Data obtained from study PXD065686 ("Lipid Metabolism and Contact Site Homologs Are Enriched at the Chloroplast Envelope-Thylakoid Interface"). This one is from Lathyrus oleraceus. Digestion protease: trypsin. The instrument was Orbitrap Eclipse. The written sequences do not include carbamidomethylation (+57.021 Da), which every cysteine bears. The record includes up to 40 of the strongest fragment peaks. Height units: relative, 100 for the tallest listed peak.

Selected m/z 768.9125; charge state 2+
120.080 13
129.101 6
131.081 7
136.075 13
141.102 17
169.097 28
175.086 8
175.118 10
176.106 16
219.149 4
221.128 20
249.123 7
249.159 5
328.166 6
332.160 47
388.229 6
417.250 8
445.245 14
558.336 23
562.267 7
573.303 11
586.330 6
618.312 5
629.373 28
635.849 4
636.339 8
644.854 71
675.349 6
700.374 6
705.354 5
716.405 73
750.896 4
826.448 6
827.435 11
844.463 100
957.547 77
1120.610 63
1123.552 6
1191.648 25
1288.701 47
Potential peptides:
  FTPAYLQSAGLNVR: secure
Precursor error: +0.5 ppm | Share of listed intensity explained: 89% | From protein: Chloroplast phosphoenolpyruvate/phosphate translocator (KIW84_053379, A4UTS3) | Order not fixed by the main ion series: F1-T2, G10-L11, N12-V13
What each peak is:
844.463: y8+
957.547: y9+
716.405: y7+
644.854: y12++
1120.610: y10+
332.160: internal PAY
1288.701: y12+
169.097: internal PA
629.373: y6+
1191.648: y11+
558.336: y5+
221.128: a2+
141.102: internal PA-CO
445.245: internal PAYL
120.080: immonium F
136.075: immonium Y
827.435: y8-NH3+
573.303: internal PAYLQ
175.118: y1+
636.339: y12-NH3++
249.123: b2+
562.267: b5-H2O+
826.448: y8-H2O+
675.349: b6-H2O+
388.229: y3+
328.166: b3-H2O+
635.849: y12-H2O++